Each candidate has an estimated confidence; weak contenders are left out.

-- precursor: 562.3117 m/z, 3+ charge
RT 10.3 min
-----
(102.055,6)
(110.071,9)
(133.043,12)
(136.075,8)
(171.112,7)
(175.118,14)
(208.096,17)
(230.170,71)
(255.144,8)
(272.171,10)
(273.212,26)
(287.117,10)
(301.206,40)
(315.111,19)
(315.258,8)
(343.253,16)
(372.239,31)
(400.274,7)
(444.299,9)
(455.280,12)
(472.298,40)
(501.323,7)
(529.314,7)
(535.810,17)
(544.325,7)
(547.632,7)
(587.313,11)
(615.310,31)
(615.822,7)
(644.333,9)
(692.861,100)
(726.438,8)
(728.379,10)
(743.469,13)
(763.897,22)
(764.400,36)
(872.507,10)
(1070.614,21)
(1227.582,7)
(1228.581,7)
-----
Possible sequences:
#1 [TMT6plex]-APGC[Carbamidomethyl]PTEGGK[TMT6plex]PR | 99%
Mods: a TMT 6/10/11-plex tag on the N-terminus, carbamidomethylation on C4 and a TMT 6/10/11-plex tag on K10; Theoretical neutral mass: 1683.9132 Da; Precursor error: +0.0 ppm; Intensity explained: 66%; Cleavages seen: 8 of 11; From protein: Coronin (CORO1C, A0A8V0ZR80)
Assignments: Imm-E (102.06) | Imm-C(cam) (133.04) | y1+ (175.12) | cleaved tag (230.17) | y2-NH3+ (255.14) | y2+ (272.17) | a1+ (273.21) | b1+ (301.21) | PGC[Carbamidomethyl] internal (315.11) | y5++ (372.24) | b3+ (455.28) | y8++ (535.81) | a4+ (587.31) | b4+ (615.31) | y9++ (615.82) | y10++ (644.33) | y11++ (692.86) | y5-NH3+ (726.44) | y5+ (743.47) | y6+ (872.51) | y8+ (1070.61)

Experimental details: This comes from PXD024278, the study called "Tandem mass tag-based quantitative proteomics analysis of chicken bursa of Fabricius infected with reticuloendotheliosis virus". The sample analysed here came from Gallus gallus. Sample conditions: strain: specific-pathogen-free chicken; material: bursa of Fabricius; fraction: 5. Protease for the digest: trypsin. Precursors were fragmented using HCD; instrument: Q Exactive Plus.